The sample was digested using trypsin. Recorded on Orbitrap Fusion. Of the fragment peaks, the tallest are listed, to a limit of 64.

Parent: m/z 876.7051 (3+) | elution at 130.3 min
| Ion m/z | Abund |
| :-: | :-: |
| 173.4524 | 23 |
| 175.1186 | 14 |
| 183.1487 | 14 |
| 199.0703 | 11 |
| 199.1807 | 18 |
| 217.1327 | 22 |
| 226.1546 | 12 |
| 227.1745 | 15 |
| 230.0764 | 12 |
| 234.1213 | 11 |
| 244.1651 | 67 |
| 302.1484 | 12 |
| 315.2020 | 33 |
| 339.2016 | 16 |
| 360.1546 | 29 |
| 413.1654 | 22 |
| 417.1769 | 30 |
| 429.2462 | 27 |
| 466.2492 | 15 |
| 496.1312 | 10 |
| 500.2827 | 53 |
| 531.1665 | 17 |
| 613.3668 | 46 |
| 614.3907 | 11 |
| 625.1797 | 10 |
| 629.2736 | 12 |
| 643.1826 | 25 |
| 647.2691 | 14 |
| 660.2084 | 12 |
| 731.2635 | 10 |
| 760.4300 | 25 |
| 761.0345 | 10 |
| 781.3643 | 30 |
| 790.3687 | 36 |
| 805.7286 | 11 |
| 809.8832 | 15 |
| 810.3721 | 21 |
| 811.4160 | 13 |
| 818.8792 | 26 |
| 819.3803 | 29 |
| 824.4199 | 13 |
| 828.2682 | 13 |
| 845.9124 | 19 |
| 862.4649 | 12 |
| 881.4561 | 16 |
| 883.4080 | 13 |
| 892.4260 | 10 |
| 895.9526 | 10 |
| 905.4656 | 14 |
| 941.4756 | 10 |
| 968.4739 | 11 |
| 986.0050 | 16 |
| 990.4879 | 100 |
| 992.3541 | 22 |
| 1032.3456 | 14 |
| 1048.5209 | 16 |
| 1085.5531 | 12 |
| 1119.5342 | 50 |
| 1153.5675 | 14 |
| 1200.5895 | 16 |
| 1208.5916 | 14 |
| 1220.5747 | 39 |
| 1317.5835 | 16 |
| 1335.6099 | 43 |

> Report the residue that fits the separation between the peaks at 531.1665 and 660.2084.
Observed difference: 129.0419. Matching residue: glutamate (E). Residue mass: 129.0426.

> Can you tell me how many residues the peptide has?
It has 24 residues.

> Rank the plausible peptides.
1. ADDNDEANFGPFDTEDDFLANAPK [very strong]

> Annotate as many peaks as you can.
y(2)-H2O 226.1546, internal-DN 230.0764, y(2) 244.1651, internal-FGP 302.1484, y(3) 315.2020, internal-PFD 360.1546, internal-GPFD 417.1769, y(4) 429.2462, y(5) 500.2827, b(5) 531.1665, y(6) 613.3668, b(6)-NH3 643.1826, b(6) 660.2084, y(7) 760.4300, y(14)-H2O++ 781.3643, y(14)++ 790.3687, y(15)-H2O++ 809.8832, y(15)-NH3++ 810.3721, y(15)++ 818.8792, y(15)++ M+1 819.3803, b(8)-NH3 828.2682, y(16)-H2O++ 883.4080, y(9) 990.4879, b(9) 992.3541, b(10)-NH3 1032.3456, y(10) 1119.5342, y(11) 1220.5747, y(12)-H2O 1317.5835, y(12) 1335.6099

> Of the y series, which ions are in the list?
y2, y3, y4, y5, y6, y7, y9, y10, y11, y12, y14 and y15.

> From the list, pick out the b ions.
b5, b6 and b9.

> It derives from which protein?
Glucan-binding YG repeat protein (ABID13_002364, A0ABV2FXG7, Enterocloster citroniae), residues 378 to 401.